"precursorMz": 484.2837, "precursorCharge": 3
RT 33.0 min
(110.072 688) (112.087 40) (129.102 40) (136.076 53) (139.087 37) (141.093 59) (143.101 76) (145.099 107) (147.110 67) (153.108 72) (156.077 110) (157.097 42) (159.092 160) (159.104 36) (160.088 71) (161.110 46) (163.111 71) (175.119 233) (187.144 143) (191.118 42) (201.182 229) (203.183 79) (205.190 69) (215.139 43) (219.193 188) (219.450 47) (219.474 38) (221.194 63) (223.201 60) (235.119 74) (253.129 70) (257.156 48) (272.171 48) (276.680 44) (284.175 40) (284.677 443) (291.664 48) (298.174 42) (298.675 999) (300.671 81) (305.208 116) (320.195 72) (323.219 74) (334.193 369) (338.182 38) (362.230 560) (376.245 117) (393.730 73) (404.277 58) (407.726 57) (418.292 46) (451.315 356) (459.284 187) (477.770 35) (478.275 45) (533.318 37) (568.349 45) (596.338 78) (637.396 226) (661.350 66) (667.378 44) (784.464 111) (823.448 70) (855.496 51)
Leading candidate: (+304.21)-GPHAFWK(+304.21)
ID confidence: almost certain, 99%
Other candidates: n/a
Modifications: an iTRAQ 8-plex tag on the N-terminus and an iTRAQ 8-plex tag on K7
Calculated monoisotopic mass: 1449.8342 Da
Mass error: -3.4 ppm
Backbone bonds with an ion: 6 of 6
Protein match: Putative arylsulfatase D-like (C7M84_016689, A0A423SM42)
Position in protein: 175-181
Measured neutral mass: 1449.829 Da
Fragment matches:
(110.072 688)(H immonium) (112.087 40)(n/a) (129.102 40)(n/a) (136.076 53)(n/a) (139.087 37)(n/a) (141.093 59)(n/a) (143.101 76)(n/a) (145.099 107)(n/a) (147.110 67)(n/a) (153.108 72)(n/a) (156.077 110)(n/a) (157.097 42)(n/a) (159.092 160)(W immonium) (159.104 36)(n/a) (160.088 71)(n/a) (161.110 46)(n/a) (163.111 71)(n/a) (175.119 233)(n/a) (187.144 143)(n/a) (191.118 42)(n/a) (201.182 229)(n/a) (203.183 79)(n/a) (205.190 69)(n/a) (215.139 43)(n/a) (219.193 188)(n/a) (219.450 47)(n/a) (219.474 38)(n/a) (221.194 63)(n/a) (223.201 60)(n/a) (235.119 74)(int(PH)) (253.129 70)(n/a) (257.156 48)(n/a) (272.171 48)(n/a) (276.680 44)(n/a) (284.175 40)(n/a) (284.677 443)(n/a) (291.664 48)(n/a) (298.174 42)(n/a) (298.675 999)(b3(2+)) (300.671 81)(n/a) (305.208 116)(n/a) (320.195 72)(n/a) (323.219 74)(n/a) (334.193 369)(b4(2+)) (338.182 38)(n/a) (362.230 560)(b1) (376.245 117)(n/a) (393.730 73)(n/a) (404.277 58)(n/a) (407.726 57)(b5(2+)) (418.292 46)(n/a) (451.315 356)(y1) (459.284 187)(b2) (477.770 35)(n/a) (478.275 45)(p-18(3+)) (533.318 37)(n/a) (568.349 45)(a3) (596.338 78)(b3) (637.396 226)(y2) (661.350 66)(n/a) (667.378 44)(b4) (784.464 111)(y3) (823.448 70)(n/a) (855.496 51)(y4)

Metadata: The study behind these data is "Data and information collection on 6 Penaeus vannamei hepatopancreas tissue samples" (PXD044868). Sampled organism(s): Penaeus vannamei. The protein sample was treated with trypsin for digestion. MS used: Q Exactive HF.